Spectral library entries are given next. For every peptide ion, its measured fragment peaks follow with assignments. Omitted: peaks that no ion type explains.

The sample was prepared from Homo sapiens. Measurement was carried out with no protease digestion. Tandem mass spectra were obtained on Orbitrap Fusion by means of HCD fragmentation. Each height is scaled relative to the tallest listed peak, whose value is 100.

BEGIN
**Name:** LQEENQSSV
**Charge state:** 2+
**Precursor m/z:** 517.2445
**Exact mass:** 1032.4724
# mz	height	Annotation
86.096	100	L/I immonium
205.118	93	y2
118.086	75	y1
84.044	44	E-H2O immonium
242.150	39	b2
742.334	34	b6
225.123	27	b2-NH3
829.368	27	b7
371.192	26	b3
916.402	26	b8
292.150	24	y3
508.734	23	precursor-NH3^2
898.392	19	b8-H2O
899.375	19	b8-NH3
87.055	18	N immonium
812.342	18	b7-NH3
102.055	17	E immonium
614.279	16	b5
175.071	15	internal-SS
534.252	14	y5
END
Estimated confidence: 99%

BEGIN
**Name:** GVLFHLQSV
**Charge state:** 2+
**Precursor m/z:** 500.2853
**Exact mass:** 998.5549
# mz	height	Annotation
129.102	100	a2
86.096	76	L/I immonium
205.118	41	y2
795.451	38	b7
398.219	36	internal-LFH
843.472	35	y7
110.071	33	H immonium
157.097	25	b2
118.086	22	y1
730.388	17	y6
285.135	16	internal-FH
882.482	15	b8
491.280	14	precursor-H2O^2
251.150	12	internal-HL
422.241	11	y7^2
511.303	9	internal-LFHL
441.745	8	b8^2
667.393	8	b6
120.081	8	F immonium
270.181	7	b3
223.155	7	internal-HL-CO
583.320	7	y5
826.449	6	y7-NH3
554.309	5	b5
END
Estimated confidence: 99%

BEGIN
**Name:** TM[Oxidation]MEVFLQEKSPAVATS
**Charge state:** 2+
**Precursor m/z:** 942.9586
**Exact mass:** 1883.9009
# mz	height	Annotation
804.395	100	b14^2
890.439	99	b16^2
839.914	93	b15^2
249.090	84	b2
509.174	50	b4
185.092	37	b2-CH4SO
268.165	37	internal-PAV
545.295	37	y6
933.954	31	precursor-H2O^2
608.245	29	b5
207.097	26	y2
380.132	25	b3
755.310	25	b6
1125.504	25	b9
END
Estimated confidence: 95%

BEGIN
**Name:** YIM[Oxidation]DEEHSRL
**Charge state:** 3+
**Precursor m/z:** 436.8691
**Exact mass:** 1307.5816
# mz	height	Annotation
136.076	100	Y immonium
516.724	77	y8^2
249.160	34	a2
573.267	20	y9^2
484.725	18	y8-CH4SO^2
375.235	17	y3
512.294	16	y4
110.071	16	H immonium
885.403	14	y7
770.379	14	y6
641.336	13	y5
277.155	10	b2
443.207	10	y7^2
263.070	9	internal-M[Oxidation]D
541.267	6	y9-CH4SO^2
431.194	6	precursor-NH3^3
376.687	6	y6-H2O^2
415.536	5	precursor-CH4SO^3
END
Estimated confidence: 99%